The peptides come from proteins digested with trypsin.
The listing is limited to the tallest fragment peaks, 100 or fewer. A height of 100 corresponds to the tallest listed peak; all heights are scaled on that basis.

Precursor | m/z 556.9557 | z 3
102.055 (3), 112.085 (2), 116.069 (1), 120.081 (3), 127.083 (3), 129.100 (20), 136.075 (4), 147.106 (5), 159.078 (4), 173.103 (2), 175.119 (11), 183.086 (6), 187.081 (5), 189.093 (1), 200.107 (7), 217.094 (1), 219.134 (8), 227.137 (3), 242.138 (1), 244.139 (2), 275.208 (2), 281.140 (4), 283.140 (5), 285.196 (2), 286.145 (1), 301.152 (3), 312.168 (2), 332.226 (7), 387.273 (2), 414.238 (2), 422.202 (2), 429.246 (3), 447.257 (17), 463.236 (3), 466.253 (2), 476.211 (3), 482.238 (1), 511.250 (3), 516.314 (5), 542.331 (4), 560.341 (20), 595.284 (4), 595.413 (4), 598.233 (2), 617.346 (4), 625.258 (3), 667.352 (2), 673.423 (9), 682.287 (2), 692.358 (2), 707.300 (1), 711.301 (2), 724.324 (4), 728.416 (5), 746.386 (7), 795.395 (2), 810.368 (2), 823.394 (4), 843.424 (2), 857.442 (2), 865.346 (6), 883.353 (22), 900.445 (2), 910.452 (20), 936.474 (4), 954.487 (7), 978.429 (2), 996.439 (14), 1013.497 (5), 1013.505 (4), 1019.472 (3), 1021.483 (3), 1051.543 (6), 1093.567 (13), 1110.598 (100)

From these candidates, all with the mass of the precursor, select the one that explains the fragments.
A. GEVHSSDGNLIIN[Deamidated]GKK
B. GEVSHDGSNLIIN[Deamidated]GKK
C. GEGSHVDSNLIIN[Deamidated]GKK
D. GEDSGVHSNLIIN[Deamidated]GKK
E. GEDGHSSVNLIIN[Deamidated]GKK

Answer: B
Matched ions (b and y): 9 for A, 11 for B, 8 for C, 8 for D and 7 for E.

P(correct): 95%
Peaks accounted for: 275.208 is y2, 332.226 is y3, 447.257 is y4, 560.341 is y5, 673.423 is y6, 692.358 is y13++, 286.145 is b3, 625.258 is b6, 682.287 is b7, 883.353 is b9, 996.439 is b10, 429.246 is y4-H2O, 865.346 is b9-H2O, 978.429 is b10-H2O, 159.078 is a2, 301.152 is N[Deamidated]GK internal, 414.238 is IN[Deamidated]GK internal, 102.055 is Imm-E